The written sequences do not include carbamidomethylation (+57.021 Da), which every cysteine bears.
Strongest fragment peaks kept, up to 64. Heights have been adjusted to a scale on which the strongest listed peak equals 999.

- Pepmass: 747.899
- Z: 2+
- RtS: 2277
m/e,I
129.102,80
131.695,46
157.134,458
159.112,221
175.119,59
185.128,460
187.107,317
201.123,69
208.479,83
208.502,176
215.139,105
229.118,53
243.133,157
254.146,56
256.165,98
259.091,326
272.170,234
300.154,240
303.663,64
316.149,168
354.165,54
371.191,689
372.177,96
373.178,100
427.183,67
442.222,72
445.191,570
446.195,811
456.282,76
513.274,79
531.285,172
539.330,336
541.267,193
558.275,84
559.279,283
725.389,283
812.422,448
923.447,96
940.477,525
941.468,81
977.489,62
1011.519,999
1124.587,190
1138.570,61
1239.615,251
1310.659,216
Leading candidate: ALADIAQSGEGPLPR
Chance of being right: 99%
Modifications: none
Chemical formula: C64H107N19O22
Theoretical neutral mass: 1493.7838 Da
Intensity explained: 55%
Precursor neutral mass: 1493.783 Da
Residues whose order the peaks leave open: A1-L2, G9-E10, G11-L13
What each peak is: 175.12: y1, 272.17: y2, 539.33: y5, 725.39: y7, 812.42: y8, 940.48: y9, 1011.52: y10, 1124.59: y11, 1239.62: y12, 1310.66: y13, 185.13: b2, 256.17: b3, 371.19: b4, 923.45: y9-NH3, 157.13: a2, 201.12: int(DI-CO), 229.12: int(DI), 300.15: int(LAD)

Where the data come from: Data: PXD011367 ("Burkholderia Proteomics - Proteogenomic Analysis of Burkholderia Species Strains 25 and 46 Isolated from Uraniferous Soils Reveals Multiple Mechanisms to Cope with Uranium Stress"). Species: Burkholderia sp. H5.7(2011). Experimental condition: strain: SRS-46; genome: SAMN08567954; material: cells; treatment: untreated (no uranium); dose: 0 µM uranium; time: 1 day; medium: 4 M medium with 0.04% yeast extract. The digestion used trypsin. The mass spectrometer was Q Exactive.